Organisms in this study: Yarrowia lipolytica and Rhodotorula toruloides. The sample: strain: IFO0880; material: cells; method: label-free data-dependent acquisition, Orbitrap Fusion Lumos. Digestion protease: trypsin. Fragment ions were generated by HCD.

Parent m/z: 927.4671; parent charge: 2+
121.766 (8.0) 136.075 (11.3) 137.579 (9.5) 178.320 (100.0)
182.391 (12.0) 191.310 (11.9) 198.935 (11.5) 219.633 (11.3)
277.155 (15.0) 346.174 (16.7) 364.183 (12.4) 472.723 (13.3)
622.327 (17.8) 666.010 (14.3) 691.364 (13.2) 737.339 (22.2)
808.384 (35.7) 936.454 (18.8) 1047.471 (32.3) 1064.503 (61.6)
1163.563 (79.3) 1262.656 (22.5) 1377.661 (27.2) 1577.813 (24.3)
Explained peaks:
m/z 622.327: y5
m/z 737.339: y6
m/z 808.384: y7
m/z 936.454: y8
m/z 1064.503: y9
m/z 1163.563: y10
m/z 1262.656: y11
m/z 1377.661: y12
m/z 277.155: b2
m/z 364.183: b3
m/z 691.364: b6
m/z 1047.471: y9-NH3
m/z 346.174: b3-H2O
m/z 136.075: immonium Y
Possible peptides:
#1 LYSLDVVQQADQEFAK 0.99
Modifications: none; Molecular formula: C83H128N20O28; Precursor mass error: -0.6 ppm; Explained intensity: 64%; Bond coverage: 10 of 15; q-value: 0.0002; Neutral mass: 1852.920 Da; Order taken from the database: L1-Y2, Q12-K16